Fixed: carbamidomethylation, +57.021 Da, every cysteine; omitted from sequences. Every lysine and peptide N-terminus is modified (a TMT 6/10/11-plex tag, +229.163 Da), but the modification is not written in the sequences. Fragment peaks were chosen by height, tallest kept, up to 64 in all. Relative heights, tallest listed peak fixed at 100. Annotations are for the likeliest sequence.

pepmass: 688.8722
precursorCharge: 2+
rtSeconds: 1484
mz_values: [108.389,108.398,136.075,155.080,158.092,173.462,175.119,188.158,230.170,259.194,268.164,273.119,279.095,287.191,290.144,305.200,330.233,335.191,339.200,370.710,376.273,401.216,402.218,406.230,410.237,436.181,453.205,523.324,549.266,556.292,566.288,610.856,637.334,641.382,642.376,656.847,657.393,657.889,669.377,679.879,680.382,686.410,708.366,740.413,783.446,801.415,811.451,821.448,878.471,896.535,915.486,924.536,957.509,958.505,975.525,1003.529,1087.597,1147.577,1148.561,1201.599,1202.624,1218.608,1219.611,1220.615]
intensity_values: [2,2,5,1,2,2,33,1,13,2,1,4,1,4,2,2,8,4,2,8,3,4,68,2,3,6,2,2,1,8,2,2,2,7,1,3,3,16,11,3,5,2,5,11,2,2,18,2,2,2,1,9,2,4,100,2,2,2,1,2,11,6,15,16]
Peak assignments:
136.08: imm. Y
155.08: internal PG
158.09: y1-NH3
175.12: y1
230.17: whole tag
259.19: a1
268.16: internal PGI
273.12: y2-NH3
279.10: internal YD
287.19: b1
290.14: y2
339.20: internal PGIA
402.22: b2
410.24: internal PGIAA
436.18: y3-NH3
453.21: y3
523.32: internal PGIAAL
549.27: y4-NH3
556.29: b4
566.29: y4
637.33: y5
641.38: a5
669.38: b5
708.37: y6
740.41: b6
811.45: b7
821.45: y7
878.47: y8
896.54: a8
924.54: b8
957.51: y9-H2O
958.51: y9-NH3
975.53: y9
1087.60: b9
1202.62: b10
Sequences that fit: {"GDPGIAALYDR": 0.99}
Modified residues: only the fixed ones
Precursor error: -0.0 ppm
Backbone bonds with an ion: 10 of 10
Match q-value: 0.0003
Observed mass: 1375.730 Da
Residues the ladder does not order: none

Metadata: Sample: Arabidopsis thaliana. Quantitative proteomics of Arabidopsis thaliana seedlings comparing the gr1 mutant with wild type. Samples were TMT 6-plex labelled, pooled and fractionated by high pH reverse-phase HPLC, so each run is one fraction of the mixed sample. Recorded for this sample: material: seedling. For digestion, trypsin was used. Run on Q Exactive, fragmented with HCD.